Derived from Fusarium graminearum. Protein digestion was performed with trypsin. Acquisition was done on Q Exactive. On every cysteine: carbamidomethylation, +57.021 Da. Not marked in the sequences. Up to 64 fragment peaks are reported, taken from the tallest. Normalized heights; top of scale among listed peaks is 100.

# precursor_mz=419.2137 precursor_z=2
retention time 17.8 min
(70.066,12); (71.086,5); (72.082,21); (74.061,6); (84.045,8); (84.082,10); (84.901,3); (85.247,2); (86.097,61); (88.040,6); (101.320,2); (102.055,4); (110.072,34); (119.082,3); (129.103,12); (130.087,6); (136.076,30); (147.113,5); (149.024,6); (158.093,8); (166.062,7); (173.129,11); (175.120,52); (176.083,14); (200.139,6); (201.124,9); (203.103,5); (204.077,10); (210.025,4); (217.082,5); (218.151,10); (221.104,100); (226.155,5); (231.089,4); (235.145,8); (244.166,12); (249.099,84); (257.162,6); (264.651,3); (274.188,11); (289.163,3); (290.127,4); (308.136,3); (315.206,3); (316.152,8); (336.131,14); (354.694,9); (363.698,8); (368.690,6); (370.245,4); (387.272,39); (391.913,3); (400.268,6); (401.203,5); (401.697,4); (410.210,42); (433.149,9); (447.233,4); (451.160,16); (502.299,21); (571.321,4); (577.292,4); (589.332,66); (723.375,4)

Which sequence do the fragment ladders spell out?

Since the precursor at m/z 419.2137 has charge 2+, its neutral mass is 836.413 Da.

y ladder, starting at 19.018 for water plus a proton, read from the C-terminus:
y1 175.120: +156.102 = R
y2 274.188: +99.068 = V
y3 387.272: +113.084 = L/I
y4 502.299: +115.027 = D
y5 589.332: +87.033 = S
Mass difference, last y ion to MH+: 248.09 = tentatively M(+15.99) + T, order unknown

Starting from a proton (1.007), the b series reads from the N-terminus:
b2 249.099: +248.092 = tentatively M(+15.99) + T, order unknown
b3 336.131: +87.032 = S
b4 451.160: +115.029 = D
Beyond the last b ion, up to the whole peptide (MH+, less water): 368.25 = a stretch that the mass alone does not identify

What the steps support is [gap 248.092]SDLVR; they leave the rest open. L is written for L/I.

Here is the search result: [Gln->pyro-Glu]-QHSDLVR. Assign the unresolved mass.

[Gln->pyro-Glu]-QH accounts for the 248.092 gap (calc. 248.091).
Whole peptide: calculated 836.414 Da, measured 836.413.

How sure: very strong, 99%
What each peak is: y(1) = 175.120; y(2) = 274.188; y(3) = 387.272; y(4) = 502.299; y(5) = 589.332; y(6)^2 = 363.698; b(2) = 249.099; b(3) = 336.131; b(4) = 451.160; y(1)-NH3 = 158.093; y(2)-NH3 = 257.162; y(3)-NH3 = 370.245; y(5)-H2O = 571.321; y(6)-H2O^2 = 354.694; b(2)-H2O = 231.089; b(4)-H2O = 433.149; a(1) = 84.045; a(2) = 221.104; a(3) = 308.136; p-H2O^2 = 410.210; internal SDL = 316.152; Imm-V = 72.082; Imm-L/I = 86.097; Imm-D = 88.040; Imm-H = 110.072